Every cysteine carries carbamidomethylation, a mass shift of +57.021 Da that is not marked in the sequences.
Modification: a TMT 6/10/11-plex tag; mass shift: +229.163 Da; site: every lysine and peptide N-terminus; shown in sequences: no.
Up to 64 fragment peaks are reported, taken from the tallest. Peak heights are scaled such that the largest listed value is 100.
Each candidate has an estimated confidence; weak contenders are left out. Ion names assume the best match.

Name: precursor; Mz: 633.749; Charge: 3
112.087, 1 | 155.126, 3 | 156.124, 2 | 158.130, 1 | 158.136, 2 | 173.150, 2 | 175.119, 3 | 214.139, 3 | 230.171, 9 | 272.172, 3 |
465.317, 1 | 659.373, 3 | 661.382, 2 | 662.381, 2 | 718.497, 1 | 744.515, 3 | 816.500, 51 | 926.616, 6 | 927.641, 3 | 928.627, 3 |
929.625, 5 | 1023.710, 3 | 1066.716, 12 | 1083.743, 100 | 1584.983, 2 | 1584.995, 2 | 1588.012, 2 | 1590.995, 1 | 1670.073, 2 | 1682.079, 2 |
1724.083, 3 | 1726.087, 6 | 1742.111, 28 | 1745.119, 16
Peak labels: 175.119 is y1; 272.172 is y2; 1083.743 is y5; 816.500 is b4; 1066.716 is y5-NH3; 112.087 is Imm-R-NH3; 230.171 is cleaved tag
Suggested sequence: GKGDPKKPR
ID confidence: 90%
Modifications: only the fixed ones
Theoretical neutral mass: 1898.2237 Da
Share of listed intensity explained: 62%
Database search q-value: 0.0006
Neutral mass: 1898.225 Da
Order taken from the database: G1-D4, P5-K7

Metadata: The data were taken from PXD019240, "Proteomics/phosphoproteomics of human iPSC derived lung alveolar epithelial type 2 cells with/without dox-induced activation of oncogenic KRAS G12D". The sample is from Homo sapiens. The sample: strain: iPSC line with NKX2-1 GFP and SFTPC tdTomato reporters; material: iPSC-derived alveolar epithelial type 2 cells; genotype: doxycycline-inducible KRAS G12D in AAVS1; extract: whole proteome; tmt mix: doxycycline vs vehicle. Digestion protease: trypsin. Data were collected on Q Exactive HF-X. The software merged each recognised isotope cluster into one peak at charge 1.